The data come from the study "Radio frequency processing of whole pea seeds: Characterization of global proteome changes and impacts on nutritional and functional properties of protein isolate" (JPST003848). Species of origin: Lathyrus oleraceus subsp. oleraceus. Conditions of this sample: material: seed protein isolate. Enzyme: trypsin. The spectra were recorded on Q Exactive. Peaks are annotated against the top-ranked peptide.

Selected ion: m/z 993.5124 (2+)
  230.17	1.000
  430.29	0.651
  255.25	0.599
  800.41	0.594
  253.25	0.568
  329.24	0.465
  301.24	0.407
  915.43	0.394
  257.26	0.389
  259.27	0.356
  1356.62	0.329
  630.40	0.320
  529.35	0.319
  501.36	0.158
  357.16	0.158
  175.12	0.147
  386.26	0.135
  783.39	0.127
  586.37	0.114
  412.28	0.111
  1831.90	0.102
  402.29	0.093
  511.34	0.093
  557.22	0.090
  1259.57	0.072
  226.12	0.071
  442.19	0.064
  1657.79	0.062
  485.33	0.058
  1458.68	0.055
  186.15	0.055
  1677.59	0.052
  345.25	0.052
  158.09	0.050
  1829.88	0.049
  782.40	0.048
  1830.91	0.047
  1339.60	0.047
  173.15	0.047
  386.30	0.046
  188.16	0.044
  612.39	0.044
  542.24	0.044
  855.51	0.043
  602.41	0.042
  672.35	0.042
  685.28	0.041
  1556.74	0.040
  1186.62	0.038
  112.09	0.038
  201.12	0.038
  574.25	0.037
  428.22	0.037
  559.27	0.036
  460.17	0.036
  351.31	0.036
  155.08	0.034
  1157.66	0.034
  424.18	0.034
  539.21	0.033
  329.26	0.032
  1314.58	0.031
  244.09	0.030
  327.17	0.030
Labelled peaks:
112.09  Imm-R-NH3
155.08  int(PG)
158.09  y1-NH3
175.12  y1
201.12  int(TV)
226.12  int(PGA)
230.17  intact tag
244.09  int(DQ)
301.24  a1
327.17  int(TPGA)
329.24  b1
402.29  a2
412.28  b2-H2O
428.22  y4
430.29  b2
442.19  int(PGATD)
460.17  int(TDDQ)
501.36  a3
511.34  b3-H2O
529.35  b3
542.24  y5-NH3
557.22  int(PGATDD)
559.27  y5
602.41  a4
612.39  b4-H2O
630.40  b4
672.35  y6
782.40  y7-H2O
783.39  y7-NH3
800.41  y7
855.51  b7
915.43  y8
1186.62  b10
1259.57  y12
1339.60  y13-NH3
1356.62  y13
1556.74  y15
1657.79  y16
Call: [TMT6plex]-VTVTPGATDDQIMD[Dehydrated]GVR - 85%; alternatively none of these - 15%
Modified residues: a TMT 6/10/11-plex tag on the N-terminus and dehydration on D14
Chemical formula: C81[13C]4H141N22[15N]O29S
Error: +0.6 ppm
Matched intensity: 66%
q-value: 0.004
Precursor neutral mass: 1985.010 Da
Order not shown by the fragments: G6-A7, T8-D9, D14-V16